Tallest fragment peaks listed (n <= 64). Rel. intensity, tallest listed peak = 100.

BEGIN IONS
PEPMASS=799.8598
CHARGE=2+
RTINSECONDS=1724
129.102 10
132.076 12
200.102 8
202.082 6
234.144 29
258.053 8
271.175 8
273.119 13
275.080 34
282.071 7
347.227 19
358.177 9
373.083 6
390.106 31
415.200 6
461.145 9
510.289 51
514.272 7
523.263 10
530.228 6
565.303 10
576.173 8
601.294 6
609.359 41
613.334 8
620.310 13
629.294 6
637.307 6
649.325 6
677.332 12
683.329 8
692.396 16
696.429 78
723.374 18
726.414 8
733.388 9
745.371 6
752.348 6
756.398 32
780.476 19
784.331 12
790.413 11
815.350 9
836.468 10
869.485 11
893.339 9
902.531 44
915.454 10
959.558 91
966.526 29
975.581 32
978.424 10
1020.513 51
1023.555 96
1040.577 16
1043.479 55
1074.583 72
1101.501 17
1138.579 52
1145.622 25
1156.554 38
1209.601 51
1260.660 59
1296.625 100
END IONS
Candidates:
1. NC(+57.02)DADGPLM(+15.99)VYISK, 99%
Molecular formula: C67H107N17O24S2 | Theoretical neutral mass: 1597.7116 Da | Intensity explained: 53% | Residues whose order the peaks leave open: N1-C2, S13-K14
Ion assignments: 234.144 (y_2 +SK), 347.227 (y_3 +I), 510.289 (y_4 +Y), 609.359 (y_5 +V), 756.398 (y_6 +M(+15.99)), 869.485 (y_7 +L), 966.526 (y_8 +P), 1023.555 (y_9 +G), 1138.579 (y_10 +D), 1209.601 (y_11 +A), 275.080 (b_2 +NC(+57.02)), 390.106 (b_3 +D), 461.145 (b_4 +A), 576.173 (b_5 +D), 129.102 (y_1-H2O), 692.396 (y_6-CH4SO), 902.531 (y_8-CH4SO), 959.558 (y_9-CH4SO), 1074.583 (y_10-CH4SO), 1145.622 (y_11-CH4SO), 258.053 (b_2-NH3), 373.083 (b_3-NH3), 358.177 (internal-PLM(+15.99)), 415.200 (internal-GPLM(+15.99)), 620.310 (internal-PLM(+15.99)VY), 733.388 (internal-PLM(+15.99)VYI)

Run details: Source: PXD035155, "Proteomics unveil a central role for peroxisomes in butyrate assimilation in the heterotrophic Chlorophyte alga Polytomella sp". Biological source: Polytomella sp. SAG 198.80. Experimental condition: strain: SAG 198.80; material: cells; medium: HBP medium with butyrate (1 gC/L); time: exponential growth phase. The peptides come from proteins digested with trypsin. Data acquired on Q Exactive HF.